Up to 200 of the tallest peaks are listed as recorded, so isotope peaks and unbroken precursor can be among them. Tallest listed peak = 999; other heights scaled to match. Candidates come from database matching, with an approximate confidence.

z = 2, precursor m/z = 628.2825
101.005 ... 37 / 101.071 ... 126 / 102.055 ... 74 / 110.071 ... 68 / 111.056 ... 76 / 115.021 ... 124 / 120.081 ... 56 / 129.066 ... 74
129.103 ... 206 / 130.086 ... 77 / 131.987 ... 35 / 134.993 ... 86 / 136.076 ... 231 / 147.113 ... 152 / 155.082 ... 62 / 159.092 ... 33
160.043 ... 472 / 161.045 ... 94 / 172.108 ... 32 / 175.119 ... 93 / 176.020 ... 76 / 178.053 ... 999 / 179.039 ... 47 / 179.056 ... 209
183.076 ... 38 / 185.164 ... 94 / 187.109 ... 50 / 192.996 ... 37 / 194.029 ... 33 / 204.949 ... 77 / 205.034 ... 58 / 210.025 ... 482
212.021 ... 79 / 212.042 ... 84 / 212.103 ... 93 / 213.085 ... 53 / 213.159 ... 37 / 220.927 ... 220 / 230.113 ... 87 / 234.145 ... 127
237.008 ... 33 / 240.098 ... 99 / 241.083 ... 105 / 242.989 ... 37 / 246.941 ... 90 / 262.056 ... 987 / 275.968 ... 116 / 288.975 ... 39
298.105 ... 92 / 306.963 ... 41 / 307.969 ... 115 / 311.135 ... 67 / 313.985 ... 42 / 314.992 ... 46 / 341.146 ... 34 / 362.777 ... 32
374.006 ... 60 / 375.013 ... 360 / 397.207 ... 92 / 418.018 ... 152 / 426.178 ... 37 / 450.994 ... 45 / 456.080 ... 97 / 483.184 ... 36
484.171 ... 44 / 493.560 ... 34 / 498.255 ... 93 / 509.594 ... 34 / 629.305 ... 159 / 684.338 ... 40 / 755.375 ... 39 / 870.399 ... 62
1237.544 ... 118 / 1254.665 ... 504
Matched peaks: 147.113 y1 +K, 234.145 y2 +S, 397.207 y3 +Y, 498.255 y4 +T, 684.338 y5 +W, 755.375 y6 +A, 870.399 y7 +D, 129.103 y1-H2O, 130.086 y1-NH3, 240.098 b2-H2O, 241.083 b2-NH3, 298.105 b3-NH3, 483.184 b5-H2O, 484.171 b5-NH3, 101.071 a1, 230.113 a2, 102.055 imm E, 136.076 imm Y, 159.092 imm W
Putative peptide: QEGADAWTYSK (high, 99%)
Calculated monoisotopic mass: 1254.5517 Da; Matched intensity: 20%; Bonds covered: 7 of 10; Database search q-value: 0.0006; Residues whose order the peaks leave open: Q1-A4

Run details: The digesting enzyme was trypsin. What were the spectra measured on? Orbitrap Fusion. The software merged each recognised isotope cluster into one peak at charge 1.